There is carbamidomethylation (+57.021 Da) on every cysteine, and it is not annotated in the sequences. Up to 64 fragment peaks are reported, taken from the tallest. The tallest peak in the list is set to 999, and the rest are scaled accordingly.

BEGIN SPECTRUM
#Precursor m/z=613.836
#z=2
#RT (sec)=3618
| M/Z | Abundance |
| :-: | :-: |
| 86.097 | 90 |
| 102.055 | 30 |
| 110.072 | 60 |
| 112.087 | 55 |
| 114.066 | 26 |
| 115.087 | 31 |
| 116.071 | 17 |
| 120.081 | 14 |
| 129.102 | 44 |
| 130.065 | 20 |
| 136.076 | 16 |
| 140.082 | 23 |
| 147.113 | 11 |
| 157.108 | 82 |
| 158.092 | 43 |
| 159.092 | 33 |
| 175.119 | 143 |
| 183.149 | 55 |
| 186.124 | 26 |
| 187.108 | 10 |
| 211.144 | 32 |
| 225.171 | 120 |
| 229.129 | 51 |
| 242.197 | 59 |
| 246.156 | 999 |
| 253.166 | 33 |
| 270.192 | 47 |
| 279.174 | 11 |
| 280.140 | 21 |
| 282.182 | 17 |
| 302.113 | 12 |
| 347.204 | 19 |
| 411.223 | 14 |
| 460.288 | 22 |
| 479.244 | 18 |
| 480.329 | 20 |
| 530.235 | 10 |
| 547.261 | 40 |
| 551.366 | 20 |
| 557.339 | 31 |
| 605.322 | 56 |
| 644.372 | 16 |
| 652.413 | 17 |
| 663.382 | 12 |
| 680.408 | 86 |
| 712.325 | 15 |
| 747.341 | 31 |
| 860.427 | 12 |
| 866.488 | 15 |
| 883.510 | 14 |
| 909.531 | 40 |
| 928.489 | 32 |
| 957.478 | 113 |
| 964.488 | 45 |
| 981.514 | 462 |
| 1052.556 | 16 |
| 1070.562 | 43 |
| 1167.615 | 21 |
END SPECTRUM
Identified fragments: [(175.119, "y1+"), (246.156, "y2+"), (547.261, "y4+"), (747.341, "y6+"), (860.427, "y7+"), (957.478, "y8+"), (479.244, "y8++"), (1070.562, "y9+"), (270.192, "b2+"), (480.329, "b4+"), (551.366, "b5+"), (680.408, "b6+"), (866.488, "b7+"), (981.514, "b8+"), (1052.556, "b9+"), (157.108, "y1-H2O+"), (158.092, "y1-NH3+"), (229.129, "y2-NH3+"), (530.235, "y4-NH3+"), (253.166, "b2-NH3+"), (663.382, "b6-NH3+"), (964.488, "b8-NH3+"), (242.197, "a2+"), (652.413, "a6+"), (605.322, "prec-NH3++"), (183.149, "int. IP-CO"), (211.144, "int. IP"), (282.182, "int. PLA"), (302.113, "int. WD"), (411.223, "int. PLAE"), (712.325, "int. PLAEWD"), (86.097, "imm(L/I)"), (102.055, "imm(E)"), (112.087, "imm(R-NH3)"), (159.092, "imm(W)")]
Ranked matches:
1) RIPLAEWDAR | 0.99
Theoretical neutral mass: 1225.6568 Da
Bond coverage: 9 of 9
Residues whose order the peaks leave open: none

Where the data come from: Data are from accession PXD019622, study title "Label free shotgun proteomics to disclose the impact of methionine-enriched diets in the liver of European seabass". The origin of the sample is Dicentrarchus labrax. Sample conditions: material: liver; time: 85 days of feeding. Cleavage enzyme: trypsin. Instrument for these spectra: Q Exactive.